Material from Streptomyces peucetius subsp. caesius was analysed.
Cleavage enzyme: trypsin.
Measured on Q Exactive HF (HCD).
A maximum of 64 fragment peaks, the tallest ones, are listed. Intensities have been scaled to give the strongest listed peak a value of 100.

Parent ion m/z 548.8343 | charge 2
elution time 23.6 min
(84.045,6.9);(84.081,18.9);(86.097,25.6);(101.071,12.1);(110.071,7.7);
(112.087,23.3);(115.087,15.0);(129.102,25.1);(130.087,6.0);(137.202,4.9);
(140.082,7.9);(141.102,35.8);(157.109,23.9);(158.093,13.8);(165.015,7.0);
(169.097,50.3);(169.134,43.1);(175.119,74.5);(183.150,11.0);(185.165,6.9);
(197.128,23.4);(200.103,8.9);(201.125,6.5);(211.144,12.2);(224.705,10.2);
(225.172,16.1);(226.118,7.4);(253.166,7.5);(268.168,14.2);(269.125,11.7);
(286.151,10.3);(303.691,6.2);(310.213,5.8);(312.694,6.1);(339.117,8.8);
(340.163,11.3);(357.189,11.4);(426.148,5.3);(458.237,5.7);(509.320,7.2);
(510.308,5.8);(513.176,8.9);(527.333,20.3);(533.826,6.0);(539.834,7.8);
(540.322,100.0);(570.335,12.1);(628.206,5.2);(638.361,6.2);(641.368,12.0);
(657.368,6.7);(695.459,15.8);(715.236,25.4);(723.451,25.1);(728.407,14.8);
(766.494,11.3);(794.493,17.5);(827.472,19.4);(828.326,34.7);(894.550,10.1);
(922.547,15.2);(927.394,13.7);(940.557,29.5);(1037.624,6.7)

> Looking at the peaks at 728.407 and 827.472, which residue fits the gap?
The separation is 99.065, consistent with valine (V) at residue mass 99.068.

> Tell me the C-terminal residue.
Arginine, R.

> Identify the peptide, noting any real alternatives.
RLVASPVAQR - almost certain, 99%

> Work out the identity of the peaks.
84.045 → imm Q-NH3
86.097 → imm L/I
101.071 → imm Q
112.087 → imm R-NH3
157.109 → y1-H2O
158.093 → y1-NH3
169.134 → internal-PV-CO
175.119 → y1
197.128 → internal-PV
200.103 → internal-AQ
253.166 → b2-NH3
268.168 → internal-PVA
286.151 → y2-NH3
303.691 → b6-H2O++
312.694 → b6++
357.189 → y3-NH3
509.320 → b5-H2O
510.308 → b5-NH3
527.333 → b5
540.322 → prec-NH3++
570.335 → y5
657.368 → y6
695.459 → a7
723.451 → b7
728.407 → y7
766.494 → a8
794.493 → b8
827.472 → y8
894.550 → a9
922.547 → b9
940.557 → y9

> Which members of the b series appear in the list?
b5, b6, b7, b8 and b9.

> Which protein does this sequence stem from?
Methionyl-tRNA formyltransferase (fmt, A0ABY6I254), residues 43 to 52.